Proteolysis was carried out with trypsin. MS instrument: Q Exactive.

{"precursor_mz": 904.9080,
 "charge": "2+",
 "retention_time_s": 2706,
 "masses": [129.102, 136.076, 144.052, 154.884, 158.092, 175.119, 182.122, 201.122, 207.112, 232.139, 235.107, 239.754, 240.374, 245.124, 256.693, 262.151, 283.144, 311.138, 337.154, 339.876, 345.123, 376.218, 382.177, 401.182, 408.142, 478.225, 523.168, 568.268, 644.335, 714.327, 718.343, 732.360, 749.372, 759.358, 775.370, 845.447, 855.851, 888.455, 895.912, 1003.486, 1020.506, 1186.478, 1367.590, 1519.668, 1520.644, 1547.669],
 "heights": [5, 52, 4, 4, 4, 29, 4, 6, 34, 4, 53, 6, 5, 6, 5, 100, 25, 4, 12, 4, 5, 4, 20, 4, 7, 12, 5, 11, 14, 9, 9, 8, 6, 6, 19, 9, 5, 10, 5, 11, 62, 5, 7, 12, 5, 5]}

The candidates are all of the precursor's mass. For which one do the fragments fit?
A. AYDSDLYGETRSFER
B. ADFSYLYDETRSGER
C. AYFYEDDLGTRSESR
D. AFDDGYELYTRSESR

Candidate C, AYFYEDDLGTRSESR. How many b and y ions does each candidate match? 2 for A, 1 for B, 9 for C and 4 for D.

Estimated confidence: 0.99
Explained peaks:
* 175.119 = y1
* 262.151 = y2
* 478.225 = y4
* 1020.506 = y9
* 568.268 = y10++
* 714.327 = y12++
* 235.107 = b2
* 382.177 = b3
* 1547.669 = b13
* 158.092 = y1-NH3
* 245.124 = y2-NH3
* 718.343 = y6-NH3
* 775.370 = y7-NH3
* 888.455 = y8-NH3
* 1003.486 = y9-NH3
* 207.112 = a2
* 1519.668 = a13
* 895.912 = prec-H2O++
* 283.144 = int. YF-CO
* 311.138 = int. YF
* 408.142 = int. YED
* 523.168 = int. YEDD
* 136.076 = imm. Y